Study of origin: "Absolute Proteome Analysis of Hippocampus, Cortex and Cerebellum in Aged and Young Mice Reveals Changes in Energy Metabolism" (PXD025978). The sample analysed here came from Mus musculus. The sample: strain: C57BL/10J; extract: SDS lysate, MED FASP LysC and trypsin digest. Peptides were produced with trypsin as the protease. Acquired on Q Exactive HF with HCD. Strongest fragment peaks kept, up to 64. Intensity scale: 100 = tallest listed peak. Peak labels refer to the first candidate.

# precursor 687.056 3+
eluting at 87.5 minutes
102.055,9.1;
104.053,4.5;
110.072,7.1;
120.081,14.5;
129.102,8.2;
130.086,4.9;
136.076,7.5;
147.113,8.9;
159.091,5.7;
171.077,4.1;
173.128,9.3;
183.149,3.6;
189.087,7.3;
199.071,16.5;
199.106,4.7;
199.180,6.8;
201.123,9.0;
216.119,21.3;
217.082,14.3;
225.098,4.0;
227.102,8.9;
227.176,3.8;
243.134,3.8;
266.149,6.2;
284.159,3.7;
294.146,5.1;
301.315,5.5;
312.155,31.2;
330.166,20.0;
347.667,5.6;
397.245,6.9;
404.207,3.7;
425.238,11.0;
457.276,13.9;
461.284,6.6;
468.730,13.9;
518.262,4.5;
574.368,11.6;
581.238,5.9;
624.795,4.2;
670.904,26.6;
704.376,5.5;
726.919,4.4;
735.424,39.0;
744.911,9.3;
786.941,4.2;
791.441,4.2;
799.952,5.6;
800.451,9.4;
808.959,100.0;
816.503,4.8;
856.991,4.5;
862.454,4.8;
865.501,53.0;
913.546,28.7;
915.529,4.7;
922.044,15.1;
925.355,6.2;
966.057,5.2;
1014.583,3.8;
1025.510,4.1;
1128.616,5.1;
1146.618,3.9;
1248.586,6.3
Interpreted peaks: a1 (102.055); F immonium (120.081); y1-H2O (129.102); y1-NH3 (130.086); y1 (147.113); internal SL-CO (173.128); a2 (189.087); b2-H2O (199.071); internal TP (199.106); internal LL-CO (199.180); internal SL (201.123); b2 (217.082); internal PE (227.102); internal LL (227.176); internal EL (243.134); b3-H2O (312.155); b3 (330.166); b4-H2O (425.238); y8++ (457.276); y4 (461.284); y5 (574.368); y12++ (670.904); y13-NH3++ (726.919); y13++ (735.424); b14++ (799.952); y14-NH3++ (800.451); y14++ (808.959); y15-NH3++ (856.991); y15++ (865.501); y8 (913.546); y16++ (922.044); y9 (1014.583); b10-H2O (1128.616); b10 (1146.618)
Proposed sequence: ESLLFEGRITPELLTRGK
Posterior probability: 99%
Modified residues: none | Elemental formula: C92H155N25O28 | Calculated mass: 2058.1473 Da | Bond coverage: 10 of 17 | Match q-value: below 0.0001 | From protein: Hexokinase-1 (Hk1, P17710) | Species: Mus musculus | Measured neutral mass: 2058.146 Da | Residues whose order the peaks leave open: E1-S2, G7-I9, P11-L13, T15-G17